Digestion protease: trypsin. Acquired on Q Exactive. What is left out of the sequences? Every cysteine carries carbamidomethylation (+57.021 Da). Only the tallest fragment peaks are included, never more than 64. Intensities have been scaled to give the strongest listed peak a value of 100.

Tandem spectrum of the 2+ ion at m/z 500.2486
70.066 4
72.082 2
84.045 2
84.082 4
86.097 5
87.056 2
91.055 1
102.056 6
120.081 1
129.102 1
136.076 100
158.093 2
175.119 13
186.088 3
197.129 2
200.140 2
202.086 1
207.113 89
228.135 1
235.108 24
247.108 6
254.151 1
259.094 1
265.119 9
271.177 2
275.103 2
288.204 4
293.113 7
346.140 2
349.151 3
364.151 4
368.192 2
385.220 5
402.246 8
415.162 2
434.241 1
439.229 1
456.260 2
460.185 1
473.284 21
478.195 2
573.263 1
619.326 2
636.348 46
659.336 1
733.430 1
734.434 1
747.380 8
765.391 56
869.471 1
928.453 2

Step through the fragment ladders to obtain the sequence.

The 2+ precursor at m/z 500.2486 corresponds to a neutral mass of 998.483 Da.

The y series is read from the C-terminus and starts from water plus a proton (19.018):
y1 175.119: +156.101 = R
y2 288.204: +113.085 = L/I
y3 402.246: +114.042 = N
y4 473.284: +71.038 = A
y5 636.348: +163.064 = Y
y6 765.391: +129.043 = E
y7 928.453: +163.062 = Y
Subtracting the last y ion from MH+: 71.04 = A

The b ions, taken from the N-terminus, build up from a proton (1.007):
b2 235.108: +234.101 = possibly A + Y, or F + S, or H + P (order not shown)
b3 364.151: +129.043 = E

With a calculated mass of 998.482 Da, AYEYANIR is the matched peptide. The steps do not tell L from I, so the letters chosen there are not shown by the ladders.

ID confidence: confident
Peak labels: y1 at 175.119 | y2 at 288.204 | y3 at 402.246 | y4 at 473.284 | y5 at 636.348 | y6 at 765.391 | y7 at 928.453 | b2 at 235.108 | b3 at 364.151 | y1-NH3 at 158.093 | y2-NH3 at 271.177 | y3-NH3 at 385.220 | y4-NH3 at 456.260 | y5-NH3 at 619.326 | y6-H2O at 747.380 | b3-H2O at 346.140 | a2 at 207.113 | internal AN at 186.088 | internal NI-CO at 200.140 | internal NI at 228.135 | internal YE-CO at 265.119 | internal YE-H2O at 275.103 | internal YE at 293.113 | internal YAN at 349.151 | internal EYAN at 478.195 | imm(E-H2O) at 84.045 | imm(L/I) at 86.097 | imm(N) at 87.056 | imm(E) at 102.056 | imm(Y) at 136.076